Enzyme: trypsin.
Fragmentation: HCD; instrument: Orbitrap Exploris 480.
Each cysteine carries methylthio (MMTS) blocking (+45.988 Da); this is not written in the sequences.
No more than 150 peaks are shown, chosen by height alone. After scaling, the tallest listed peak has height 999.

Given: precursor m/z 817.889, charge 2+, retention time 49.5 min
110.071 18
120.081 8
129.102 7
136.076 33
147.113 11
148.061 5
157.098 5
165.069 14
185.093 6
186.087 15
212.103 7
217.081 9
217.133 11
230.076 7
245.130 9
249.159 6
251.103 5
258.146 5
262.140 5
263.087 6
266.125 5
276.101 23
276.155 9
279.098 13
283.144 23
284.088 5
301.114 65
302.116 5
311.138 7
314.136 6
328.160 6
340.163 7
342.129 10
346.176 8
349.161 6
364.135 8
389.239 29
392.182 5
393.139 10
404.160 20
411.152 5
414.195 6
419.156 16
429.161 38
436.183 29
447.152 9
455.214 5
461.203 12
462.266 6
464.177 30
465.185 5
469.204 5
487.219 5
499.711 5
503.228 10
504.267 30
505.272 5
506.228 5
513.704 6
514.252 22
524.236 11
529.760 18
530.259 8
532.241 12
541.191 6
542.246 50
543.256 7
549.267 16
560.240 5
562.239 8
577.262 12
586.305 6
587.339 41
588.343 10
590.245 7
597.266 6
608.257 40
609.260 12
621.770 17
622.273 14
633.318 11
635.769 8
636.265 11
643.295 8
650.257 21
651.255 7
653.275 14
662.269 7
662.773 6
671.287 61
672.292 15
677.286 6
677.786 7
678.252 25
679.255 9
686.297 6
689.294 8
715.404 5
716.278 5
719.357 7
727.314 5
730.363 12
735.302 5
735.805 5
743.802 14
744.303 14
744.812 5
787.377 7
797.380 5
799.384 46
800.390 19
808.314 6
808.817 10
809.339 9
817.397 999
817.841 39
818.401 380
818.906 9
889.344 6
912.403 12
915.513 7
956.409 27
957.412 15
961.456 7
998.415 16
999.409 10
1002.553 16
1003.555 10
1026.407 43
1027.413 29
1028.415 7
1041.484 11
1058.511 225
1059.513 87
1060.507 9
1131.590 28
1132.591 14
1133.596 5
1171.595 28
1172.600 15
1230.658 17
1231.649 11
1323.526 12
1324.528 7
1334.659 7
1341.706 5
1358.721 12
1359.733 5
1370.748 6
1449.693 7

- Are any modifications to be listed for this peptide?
  No reportable modification.

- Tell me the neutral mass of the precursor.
  First m/z − 1.00728, then × 2: 1633.763 Da.

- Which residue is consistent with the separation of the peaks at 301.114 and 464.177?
  The step is 163.063; tyrosine (Y) has residue mass 163.063 and matches it.

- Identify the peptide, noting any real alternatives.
  1. ANDYLPNQEQSLDK | 99%

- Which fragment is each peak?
  1058.511 y9, 1059.513 y9 isotope, 301.114 b3, 136.076 immonium Y, 464.177 b4, 436.183 a4, 1171.595 y10, 529.760 y9 2+, 549.267 a5, 186.087 b2, 1172.600 y10 isotope, 577.262 b5, 1041.484 y9-NH3, 147.113 y1, 393.139 internal-NDY, 447.152 b4-NH3, 1060.507 y9 2nd isotope, 530.259 y9 2+ isotope, 1334.659 y11, 340.163 internal-PNQ, 129.102 y1-H2O, 1449.693 y12, 961.456 y8, 719.357 y6, 597.266 internal-PNQEQ, 586.305 y10 2+, 302.116 b3 isotope, 469.204 internal-PNQE, 284.088 b3-NH3, 262.140 y2, 392.182 internal-DYL, 560.240 b5-NH3, 506.228 internal-NDYL
Probable second peptide in the scan: YFDDHPNHPFTDE [z=2] - 148.061 y1, 263.087 y2, 311.138 b2, 364.135 y3, 541.191 b4, 608.257 y5, 678.252 b5, 889.344 b7, 956.409 y8, 1026.407 b8, 1323.526 y11